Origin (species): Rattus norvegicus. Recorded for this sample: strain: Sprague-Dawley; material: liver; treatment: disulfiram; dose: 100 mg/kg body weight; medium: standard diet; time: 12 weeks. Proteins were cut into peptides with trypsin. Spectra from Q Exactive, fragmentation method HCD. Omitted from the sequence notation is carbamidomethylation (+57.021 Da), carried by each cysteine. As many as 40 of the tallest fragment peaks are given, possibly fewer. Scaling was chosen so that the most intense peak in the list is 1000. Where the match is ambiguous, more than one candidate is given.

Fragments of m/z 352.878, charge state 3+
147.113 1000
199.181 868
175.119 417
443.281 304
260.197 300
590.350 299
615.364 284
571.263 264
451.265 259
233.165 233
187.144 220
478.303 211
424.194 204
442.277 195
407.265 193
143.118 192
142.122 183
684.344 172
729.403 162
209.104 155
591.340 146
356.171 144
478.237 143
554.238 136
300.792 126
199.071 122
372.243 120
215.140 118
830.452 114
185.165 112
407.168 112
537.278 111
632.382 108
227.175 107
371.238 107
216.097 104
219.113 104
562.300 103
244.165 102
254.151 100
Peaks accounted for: 147.113 (y1), 260.197 (y2), 407.265 (y3), 478.303 (y4), 615.364 (y5), 729.403 (y6), 830.452 (y7), 227.175 (b2), 562.300 (b5-NH3), 199.181 (a2), 356.171 (HAF internal), 424.194 (TNHA internal)
Candidate: LLTNHAFIK (99%)
Modified residues: none
Elemental formula: C50H81N13O12
Monoisotopic mass: 1055.6128 Da
Source protein: Dual specificity mitogen-activated protein kinase kinase 2 (Map2k2, P36506)
Residues whose order the peaks leave open: none